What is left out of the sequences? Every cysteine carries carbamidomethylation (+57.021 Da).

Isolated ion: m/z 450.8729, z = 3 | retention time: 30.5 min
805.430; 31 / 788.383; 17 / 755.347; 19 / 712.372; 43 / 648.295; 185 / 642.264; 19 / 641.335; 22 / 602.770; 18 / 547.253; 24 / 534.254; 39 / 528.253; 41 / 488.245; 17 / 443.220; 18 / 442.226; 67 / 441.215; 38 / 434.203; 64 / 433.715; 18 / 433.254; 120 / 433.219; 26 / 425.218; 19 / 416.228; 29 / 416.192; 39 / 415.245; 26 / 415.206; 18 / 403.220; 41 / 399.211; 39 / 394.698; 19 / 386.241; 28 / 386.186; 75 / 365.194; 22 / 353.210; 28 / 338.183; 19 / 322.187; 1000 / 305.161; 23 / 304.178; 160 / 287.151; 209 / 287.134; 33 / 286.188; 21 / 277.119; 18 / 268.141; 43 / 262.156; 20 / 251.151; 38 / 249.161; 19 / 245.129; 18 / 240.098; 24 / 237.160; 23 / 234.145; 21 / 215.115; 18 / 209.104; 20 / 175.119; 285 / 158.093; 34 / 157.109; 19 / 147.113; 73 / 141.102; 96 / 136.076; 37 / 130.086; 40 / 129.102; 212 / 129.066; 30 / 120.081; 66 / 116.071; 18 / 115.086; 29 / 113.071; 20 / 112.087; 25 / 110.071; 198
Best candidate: EQDEHALESHR, 0.99
Modifications: none; Calculated monoisotopic mass: 1349.5960 Da; Bond coverage: 7 of 10; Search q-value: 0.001; Neutral mass: 1349.597 Da
Fragment assignments:
110.071 → imm. H
112.087 → imm. R-NH3
157.109 → y1-H2O
158.093 → y1-NH3
175.119 → y1
240.098 → b2-H2O
399.211 → y3
425.218 → y7++
528.253 → y4
547.253 → y9++
602.770 → y10-NH3++
641.335 → y5
712.372 → y6

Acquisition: Cleavage enzyme: trypsin. Fragment spectra were generated by HCD and measured on Orbitrap Exploris 480.